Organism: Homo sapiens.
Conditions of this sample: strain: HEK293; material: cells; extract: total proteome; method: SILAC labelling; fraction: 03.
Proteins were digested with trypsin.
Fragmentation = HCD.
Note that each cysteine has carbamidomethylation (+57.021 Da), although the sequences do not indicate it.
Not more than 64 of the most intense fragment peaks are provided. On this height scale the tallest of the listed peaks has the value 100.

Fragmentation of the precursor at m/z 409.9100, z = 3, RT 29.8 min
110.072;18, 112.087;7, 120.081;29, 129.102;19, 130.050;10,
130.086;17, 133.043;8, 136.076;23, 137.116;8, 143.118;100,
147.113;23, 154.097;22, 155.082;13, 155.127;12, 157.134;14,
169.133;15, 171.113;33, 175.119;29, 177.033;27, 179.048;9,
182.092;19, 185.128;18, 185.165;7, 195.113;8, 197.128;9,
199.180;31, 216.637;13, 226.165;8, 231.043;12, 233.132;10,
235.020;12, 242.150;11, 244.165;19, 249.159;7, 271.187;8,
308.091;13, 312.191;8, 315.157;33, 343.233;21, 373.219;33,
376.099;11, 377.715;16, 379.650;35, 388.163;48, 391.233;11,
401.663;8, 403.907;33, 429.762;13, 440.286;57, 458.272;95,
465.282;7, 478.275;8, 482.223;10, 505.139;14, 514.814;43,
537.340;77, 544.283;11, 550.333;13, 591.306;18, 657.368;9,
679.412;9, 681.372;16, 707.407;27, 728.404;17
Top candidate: QAIGIALETRR - 99%
Modified residues: none
Molecular formula: C52H94N18O16
Calculated monoisotopic mass: 1226.7095 Da
Protein's organism: Homo sapiens
Stretches of unproven order: A6-E8, T9-R10
Assigned peaks:
imm. R-NH3	112.087
y1	175.119
b2-H2O	182.092
y3++	216.637
int(AIG)	242.150
y6++	373.219
precursor-H2O+++	403.907
y7++	429.762
y8++	458.272
b5-H2O	465.282
y9++	514.814
y4-NH3	544.283
y10++	550.333
y5-NH3	657.368
y6-NH3	728.404